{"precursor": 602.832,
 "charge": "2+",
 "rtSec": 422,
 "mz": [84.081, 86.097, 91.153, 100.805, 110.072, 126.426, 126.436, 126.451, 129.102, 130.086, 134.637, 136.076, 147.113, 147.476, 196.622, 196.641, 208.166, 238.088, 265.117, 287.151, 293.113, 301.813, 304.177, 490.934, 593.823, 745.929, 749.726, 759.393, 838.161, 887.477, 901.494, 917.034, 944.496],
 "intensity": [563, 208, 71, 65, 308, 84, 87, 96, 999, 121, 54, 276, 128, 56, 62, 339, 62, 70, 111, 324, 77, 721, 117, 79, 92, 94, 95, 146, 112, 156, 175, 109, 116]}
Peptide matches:
1) FRPGGPFKGNK 0.99
Modified residues: none
Share of listed intensity explained: 48%
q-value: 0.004
Source protein: Serine peptidase (SMACR_09286, A0A8S8ZHI9)
Protein positions: 482-492
Organism: Sordaria macrospora
Annotation:
| m/z | ion |
|---|---|
| 84.081 | imm(K-NH3) |
| 129.102 | y1-H2O+ |
| 130.086 | y1-NH3+ |
| 147.113 | y1+ |
| 287.151 | b2-NH3+ |
| 304.177 | b2+ |
| 593.823 | precursor-H2O++ |
| 759.393 | b7+ |
| 887.477 | b8+ |
| 901.494 | y9+ |
| 944.496 | b9+ |

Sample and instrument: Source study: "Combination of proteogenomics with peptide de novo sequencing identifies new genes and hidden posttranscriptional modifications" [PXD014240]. Sample: Sordaria macrospora. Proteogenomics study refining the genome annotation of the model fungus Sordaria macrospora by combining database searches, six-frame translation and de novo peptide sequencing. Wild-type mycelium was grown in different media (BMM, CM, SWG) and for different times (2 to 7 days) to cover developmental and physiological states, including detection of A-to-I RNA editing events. The sample: strain: R19027 (wild type); genotype: wild type; genome: PRJNA391581; material: mycelium; time: 7 days; medium: BMM liquid medium; method: trypsin digestion, pH 8. Proteins were subjected to digestion with trypsin.